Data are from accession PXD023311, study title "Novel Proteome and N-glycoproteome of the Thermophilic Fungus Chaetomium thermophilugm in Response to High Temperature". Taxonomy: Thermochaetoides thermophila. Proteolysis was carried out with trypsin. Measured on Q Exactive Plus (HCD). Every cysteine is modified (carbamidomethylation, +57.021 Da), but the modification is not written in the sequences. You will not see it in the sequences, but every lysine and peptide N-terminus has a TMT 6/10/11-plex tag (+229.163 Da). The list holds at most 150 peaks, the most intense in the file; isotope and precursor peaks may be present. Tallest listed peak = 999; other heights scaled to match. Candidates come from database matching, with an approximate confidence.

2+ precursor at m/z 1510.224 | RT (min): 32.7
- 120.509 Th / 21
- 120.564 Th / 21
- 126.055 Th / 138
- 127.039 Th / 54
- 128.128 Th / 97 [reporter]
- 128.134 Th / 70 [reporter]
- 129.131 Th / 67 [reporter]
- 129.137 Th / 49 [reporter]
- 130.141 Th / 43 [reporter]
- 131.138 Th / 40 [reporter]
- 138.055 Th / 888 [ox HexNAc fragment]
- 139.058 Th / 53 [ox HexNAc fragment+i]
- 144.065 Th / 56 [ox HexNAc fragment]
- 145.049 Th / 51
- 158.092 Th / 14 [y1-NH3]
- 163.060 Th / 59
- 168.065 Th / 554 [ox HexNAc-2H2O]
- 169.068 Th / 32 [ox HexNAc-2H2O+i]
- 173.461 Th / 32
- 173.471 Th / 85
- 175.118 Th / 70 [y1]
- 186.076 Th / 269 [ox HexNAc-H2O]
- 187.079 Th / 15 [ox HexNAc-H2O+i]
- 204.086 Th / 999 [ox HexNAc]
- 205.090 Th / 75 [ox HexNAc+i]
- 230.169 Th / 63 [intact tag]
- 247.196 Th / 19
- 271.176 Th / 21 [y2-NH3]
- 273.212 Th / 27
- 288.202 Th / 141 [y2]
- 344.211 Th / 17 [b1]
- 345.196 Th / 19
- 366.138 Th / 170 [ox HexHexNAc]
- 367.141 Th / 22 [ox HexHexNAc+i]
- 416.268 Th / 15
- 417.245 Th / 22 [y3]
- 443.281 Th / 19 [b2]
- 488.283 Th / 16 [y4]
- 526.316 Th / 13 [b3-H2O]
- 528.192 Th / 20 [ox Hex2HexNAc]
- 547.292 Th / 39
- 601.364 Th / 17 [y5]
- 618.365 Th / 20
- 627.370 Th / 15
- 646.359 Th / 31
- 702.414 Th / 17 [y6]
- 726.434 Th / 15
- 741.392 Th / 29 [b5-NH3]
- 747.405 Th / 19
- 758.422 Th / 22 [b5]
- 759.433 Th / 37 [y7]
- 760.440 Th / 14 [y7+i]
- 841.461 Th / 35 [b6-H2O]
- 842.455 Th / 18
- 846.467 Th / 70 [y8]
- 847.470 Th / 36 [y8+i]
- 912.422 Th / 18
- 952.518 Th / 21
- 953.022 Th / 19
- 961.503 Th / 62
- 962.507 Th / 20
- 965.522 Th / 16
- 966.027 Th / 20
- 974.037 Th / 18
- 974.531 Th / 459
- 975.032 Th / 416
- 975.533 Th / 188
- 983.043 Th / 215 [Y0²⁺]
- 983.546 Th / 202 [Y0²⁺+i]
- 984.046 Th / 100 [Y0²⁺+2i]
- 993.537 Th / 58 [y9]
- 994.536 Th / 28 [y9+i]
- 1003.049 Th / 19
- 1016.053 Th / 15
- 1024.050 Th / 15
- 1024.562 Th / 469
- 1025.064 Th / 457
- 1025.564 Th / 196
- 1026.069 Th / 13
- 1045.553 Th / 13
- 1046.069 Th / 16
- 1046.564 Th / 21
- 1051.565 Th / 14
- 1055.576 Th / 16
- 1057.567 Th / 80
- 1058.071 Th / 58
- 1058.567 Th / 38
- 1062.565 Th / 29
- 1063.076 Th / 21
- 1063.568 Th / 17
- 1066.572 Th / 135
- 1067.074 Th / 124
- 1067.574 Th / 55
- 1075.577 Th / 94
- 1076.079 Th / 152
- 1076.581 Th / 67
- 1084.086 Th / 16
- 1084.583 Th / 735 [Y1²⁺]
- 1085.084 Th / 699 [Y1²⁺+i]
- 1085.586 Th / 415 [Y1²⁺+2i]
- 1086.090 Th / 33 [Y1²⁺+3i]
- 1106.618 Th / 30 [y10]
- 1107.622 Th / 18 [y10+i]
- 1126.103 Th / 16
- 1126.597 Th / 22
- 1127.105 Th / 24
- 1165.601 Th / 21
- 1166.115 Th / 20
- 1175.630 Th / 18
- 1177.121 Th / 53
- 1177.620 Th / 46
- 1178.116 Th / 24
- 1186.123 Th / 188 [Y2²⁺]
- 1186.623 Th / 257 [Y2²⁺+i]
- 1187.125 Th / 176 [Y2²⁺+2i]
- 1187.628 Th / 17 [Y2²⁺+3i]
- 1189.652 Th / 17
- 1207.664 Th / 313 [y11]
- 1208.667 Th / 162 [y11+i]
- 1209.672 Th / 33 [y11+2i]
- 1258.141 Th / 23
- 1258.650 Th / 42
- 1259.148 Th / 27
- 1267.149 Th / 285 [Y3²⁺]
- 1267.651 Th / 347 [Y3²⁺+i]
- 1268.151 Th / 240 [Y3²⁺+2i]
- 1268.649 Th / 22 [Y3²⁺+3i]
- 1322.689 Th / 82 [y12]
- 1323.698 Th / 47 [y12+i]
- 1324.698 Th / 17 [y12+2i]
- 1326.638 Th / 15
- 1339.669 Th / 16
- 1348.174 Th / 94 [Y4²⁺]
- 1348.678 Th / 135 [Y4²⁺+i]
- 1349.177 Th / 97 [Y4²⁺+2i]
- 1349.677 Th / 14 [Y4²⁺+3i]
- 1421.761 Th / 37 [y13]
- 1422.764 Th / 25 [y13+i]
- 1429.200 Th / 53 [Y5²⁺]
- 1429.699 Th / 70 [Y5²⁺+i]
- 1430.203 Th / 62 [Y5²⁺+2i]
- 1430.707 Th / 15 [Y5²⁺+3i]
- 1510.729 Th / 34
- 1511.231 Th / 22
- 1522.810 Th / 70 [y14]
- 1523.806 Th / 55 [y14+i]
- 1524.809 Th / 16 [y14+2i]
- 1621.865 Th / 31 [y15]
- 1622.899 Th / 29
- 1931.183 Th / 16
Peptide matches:
#1 N[+1054.3700]VTVDTLFSGTLAEIR (prob. 90%)
PTMs: an N-glycan of composition HexNAc2Hex4 on N1 | Chemical formula: C124[13C]4H212N23[15N]O58 | Organism: Chaetomium thermophilum | Residues whose order the peaks leave open: none